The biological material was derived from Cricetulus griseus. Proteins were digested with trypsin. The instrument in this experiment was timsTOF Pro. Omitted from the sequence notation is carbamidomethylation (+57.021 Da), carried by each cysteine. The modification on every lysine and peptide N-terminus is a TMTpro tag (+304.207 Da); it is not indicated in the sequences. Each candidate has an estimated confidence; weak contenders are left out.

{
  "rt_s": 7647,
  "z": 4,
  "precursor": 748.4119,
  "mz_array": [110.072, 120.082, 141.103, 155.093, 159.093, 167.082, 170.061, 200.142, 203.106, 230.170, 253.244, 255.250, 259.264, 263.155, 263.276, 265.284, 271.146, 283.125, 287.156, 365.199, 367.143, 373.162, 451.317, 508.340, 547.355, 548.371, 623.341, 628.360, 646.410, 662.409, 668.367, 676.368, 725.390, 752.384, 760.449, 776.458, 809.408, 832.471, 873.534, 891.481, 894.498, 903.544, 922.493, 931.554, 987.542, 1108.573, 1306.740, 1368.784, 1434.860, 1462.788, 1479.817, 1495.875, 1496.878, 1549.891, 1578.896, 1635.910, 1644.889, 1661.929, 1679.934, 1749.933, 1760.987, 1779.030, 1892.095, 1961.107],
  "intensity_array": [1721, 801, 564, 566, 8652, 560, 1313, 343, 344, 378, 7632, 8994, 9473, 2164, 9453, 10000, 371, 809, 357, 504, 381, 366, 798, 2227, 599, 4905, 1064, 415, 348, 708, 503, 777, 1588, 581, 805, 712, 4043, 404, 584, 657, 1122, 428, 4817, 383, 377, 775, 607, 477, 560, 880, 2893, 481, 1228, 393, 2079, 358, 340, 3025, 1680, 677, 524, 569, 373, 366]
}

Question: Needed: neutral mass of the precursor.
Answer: Mass (neutral) 2989.618 Da, computed as (m/z − 1.00728) × 4.

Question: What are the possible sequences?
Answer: ELVNLINNHQVTVISGETGCGK
P(correct): 0.99

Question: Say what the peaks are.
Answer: y5-NH3 at 809.408, b12-H2O at 1661.929, b10 at 1479.817, y2 at 508.340, b11 at 1578.896, imm(H) at 110.072, b12 at 1679.934, y4 at 725.390, b10-NH3 at 1462.788, b4 at 760.449, y1 at 451.317, b5 at 873.534, b13 at 1779.030, b13-H2O at 1760.987, y3 at 668.367, b14 at 1892.095, b15-H2O at 1961.107, b3 at 646.410
Probable co-eluting peptide: GFNEGLWEIDNNPK, 3+, precursor 747.74. Ions: y2 at 548.371, b3 at 623.341, y3 at 662.409, b4 at 752.384, y4 at 776.458, y5 at 891.481, b6 at 922.493, b7 at 1108.573